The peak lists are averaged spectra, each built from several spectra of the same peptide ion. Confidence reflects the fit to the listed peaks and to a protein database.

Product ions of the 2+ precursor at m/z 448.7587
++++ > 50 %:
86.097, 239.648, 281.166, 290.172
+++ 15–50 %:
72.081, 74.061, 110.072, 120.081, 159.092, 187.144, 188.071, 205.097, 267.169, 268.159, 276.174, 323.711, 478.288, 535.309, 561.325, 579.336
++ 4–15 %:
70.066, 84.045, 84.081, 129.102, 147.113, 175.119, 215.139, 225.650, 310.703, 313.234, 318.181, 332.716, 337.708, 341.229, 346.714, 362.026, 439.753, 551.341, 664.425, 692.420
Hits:
- RAIHTLW: 95%
Elemental formula: C42H65N13O9
Taxon: Escherichia coli
Ions assigned:
- 74.06: imm T
- 86.10: imm L/I
- 110.07: imm H
- 159.09: imm W
- 187.14: int. TL-CO
- 205.10: y1
- 215.14: int. TL
- 239.65: b4^2
- 281.17: b5-H2O^2
- 290.17: b5^2
- 313.23: a3
- 318.18: y2
- 337.71: b6-H2O^2
- 341.23: b3
- 346.71: b6^2
- 439.75: parent-H2O^2
- 478.29: b4
- 551.34: a5
- 561.33: b5-H2O
- 579.34: b5
- 664.43: a6
- 692.42: b6

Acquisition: Source organism: Escherichia coli. Acquired with HCD fragmentation.